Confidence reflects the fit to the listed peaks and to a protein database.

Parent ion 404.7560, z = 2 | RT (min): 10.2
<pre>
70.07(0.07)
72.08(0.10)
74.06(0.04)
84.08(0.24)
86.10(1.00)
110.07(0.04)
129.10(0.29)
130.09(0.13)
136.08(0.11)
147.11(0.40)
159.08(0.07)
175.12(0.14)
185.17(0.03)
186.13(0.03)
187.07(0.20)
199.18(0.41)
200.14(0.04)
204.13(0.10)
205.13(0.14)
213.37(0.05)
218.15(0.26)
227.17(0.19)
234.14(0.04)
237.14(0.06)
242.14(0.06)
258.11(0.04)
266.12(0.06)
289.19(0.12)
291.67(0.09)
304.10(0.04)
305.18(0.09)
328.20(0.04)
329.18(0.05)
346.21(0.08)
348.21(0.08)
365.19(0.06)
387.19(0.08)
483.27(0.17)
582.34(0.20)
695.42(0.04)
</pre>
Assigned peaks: {"Imm-V": 72.08, "Imm-K-17": 84.08, "Imm-L/I": 86.10, "Imm-H": 110.07, "y(1)-18": 129.10, "y(1)-17": 130.09, "y(1)": 147.11, "a(2)": 199.18, "y(2)-18": 200.14, "y(2)": 218.15, "b(2)": 227.17, "int. VH": 237.14, "y(4)(2+)": 242.14, "int. HQ": 266.12, "y(5)(2+)": 291.67, "y(3)-18": 328.20, "y(3)-17": 329.18, "y(3)": 346.21, "y(6)(2+)": 348.21, "int. VHQ": 365.19, "y(4)": 483.27, "y(5)": 582.34, "y(6)": 695.42}
Assignment: ILVHQAK, 0.99
Calculated mass: 807.4967 Da
Error: +1.0 ppm
Backbone bonds with an ion: 6 of 6
Precursor neutral mass: 807.497 Da
Stretches of unproven order: none

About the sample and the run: Taxon: Maribacter sp. MAR_2009_72. Conditions of this sample: strain: MAR_2009_72 (DSM 29384); material: cells; medium: HaHa_100V with 0.3 g/L casamino acids; treatment: galactose; dose: 2 g/L; time: harvest at OD600 0.25. Protein cleavage by trypsin. The mass spectrometer used was Q Exactive HF, with HCD as the fragmentation method.